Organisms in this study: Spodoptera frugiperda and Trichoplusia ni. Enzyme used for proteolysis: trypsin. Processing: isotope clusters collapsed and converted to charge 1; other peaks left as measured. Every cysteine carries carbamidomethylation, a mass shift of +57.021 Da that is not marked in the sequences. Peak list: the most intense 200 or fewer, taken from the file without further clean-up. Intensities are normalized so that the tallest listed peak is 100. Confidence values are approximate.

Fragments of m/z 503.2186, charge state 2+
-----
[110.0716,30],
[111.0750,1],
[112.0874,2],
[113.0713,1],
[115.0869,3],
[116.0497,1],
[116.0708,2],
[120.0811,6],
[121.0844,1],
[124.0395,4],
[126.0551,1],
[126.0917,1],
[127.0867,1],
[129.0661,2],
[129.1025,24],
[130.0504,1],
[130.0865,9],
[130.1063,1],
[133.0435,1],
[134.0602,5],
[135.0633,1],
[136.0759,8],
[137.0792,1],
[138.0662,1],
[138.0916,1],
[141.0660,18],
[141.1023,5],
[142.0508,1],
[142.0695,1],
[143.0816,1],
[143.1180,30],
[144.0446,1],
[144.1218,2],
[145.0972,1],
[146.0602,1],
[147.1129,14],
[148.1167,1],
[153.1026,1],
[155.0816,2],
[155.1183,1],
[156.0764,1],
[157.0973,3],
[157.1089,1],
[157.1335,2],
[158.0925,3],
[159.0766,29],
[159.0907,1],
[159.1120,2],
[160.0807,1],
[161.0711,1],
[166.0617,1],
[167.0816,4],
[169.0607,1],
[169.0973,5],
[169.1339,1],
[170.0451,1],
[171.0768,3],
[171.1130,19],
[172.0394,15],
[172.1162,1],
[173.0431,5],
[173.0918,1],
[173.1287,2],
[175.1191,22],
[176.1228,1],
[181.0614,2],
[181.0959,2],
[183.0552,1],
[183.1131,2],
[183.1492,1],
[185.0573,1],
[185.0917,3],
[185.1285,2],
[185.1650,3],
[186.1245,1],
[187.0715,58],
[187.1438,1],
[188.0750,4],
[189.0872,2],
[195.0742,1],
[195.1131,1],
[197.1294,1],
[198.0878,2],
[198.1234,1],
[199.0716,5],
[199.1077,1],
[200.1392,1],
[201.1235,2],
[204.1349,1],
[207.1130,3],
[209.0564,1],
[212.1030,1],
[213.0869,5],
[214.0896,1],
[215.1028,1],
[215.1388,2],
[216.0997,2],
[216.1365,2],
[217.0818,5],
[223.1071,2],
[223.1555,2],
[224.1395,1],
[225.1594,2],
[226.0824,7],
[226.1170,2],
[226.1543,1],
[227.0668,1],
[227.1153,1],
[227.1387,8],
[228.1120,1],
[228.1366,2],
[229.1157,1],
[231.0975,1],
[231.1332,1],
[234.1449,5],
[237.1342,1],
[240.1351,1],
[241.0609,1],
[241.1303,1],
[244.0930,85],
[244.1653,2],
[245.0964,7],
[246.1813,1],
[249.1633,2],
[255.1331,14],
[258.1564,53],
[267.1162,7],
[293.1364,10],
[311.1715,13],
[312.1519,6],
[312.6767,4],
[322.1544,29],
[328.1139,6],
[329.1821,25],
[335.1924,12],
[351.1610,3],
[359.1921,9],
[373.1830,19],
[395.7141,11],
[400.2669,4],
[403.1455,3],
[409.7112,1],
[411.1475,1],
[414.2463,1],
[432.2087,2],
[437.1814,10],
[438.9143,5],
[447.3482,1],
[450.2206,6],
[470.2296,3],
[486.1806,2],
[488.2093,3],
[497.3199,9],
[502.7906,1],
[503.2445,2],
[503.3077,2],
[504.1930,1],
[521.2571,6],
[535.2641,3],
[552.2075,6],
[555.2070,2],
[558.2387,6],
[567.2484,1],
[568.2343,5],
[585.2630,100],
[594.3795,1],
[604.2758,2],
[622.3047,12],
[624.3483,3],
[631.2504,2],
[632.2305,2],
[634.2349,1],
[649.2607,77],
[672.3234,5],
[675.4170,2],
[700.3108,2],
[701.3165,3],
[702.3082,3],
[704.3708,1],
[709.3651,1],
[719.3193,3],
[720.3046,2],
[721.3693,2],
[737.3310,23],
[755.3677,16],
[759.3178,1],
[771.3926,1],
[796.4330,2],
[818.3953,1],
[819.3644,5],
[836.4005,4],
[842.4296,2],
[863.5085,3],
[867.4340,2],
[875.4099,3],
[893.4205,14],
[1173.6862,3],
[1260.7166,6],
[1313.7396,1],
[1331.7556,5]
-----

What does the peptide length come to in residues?
9 residues in total.

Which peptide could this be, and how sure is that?
GEGLPDDM[Oxidation]R (99%)

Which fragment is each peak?
112.09 (Imm-R-NH3); 157.11 (y1-H2O); 158.09 (y1-NH3); 159.08 (a2); 160.08 (a2 isotope); 169.06 (b2-H2O); 175.12 (y1); 176.12 (y1 isotope); 187.07 (b2); 188.08 (b2 isotope); 216.10 (a3); 226.08 (b3-H2O); 244.09 (b3); 245.10 (b3 isotope); 258.16 (y2-CH4SO); 322.15 (y2); 328.11 (internal PDD); 373.18 (y3-CH4SO); 437.18 (y3); 488.21 (y4-CH4SO); 552.21 (y4); 585.26 (y5-CH4SO); 631.25 (y5-H2O); 632.23 (y5-NH3); 649.26 (y5); 755.37 (y7-CH4SO); 819.36 (y7)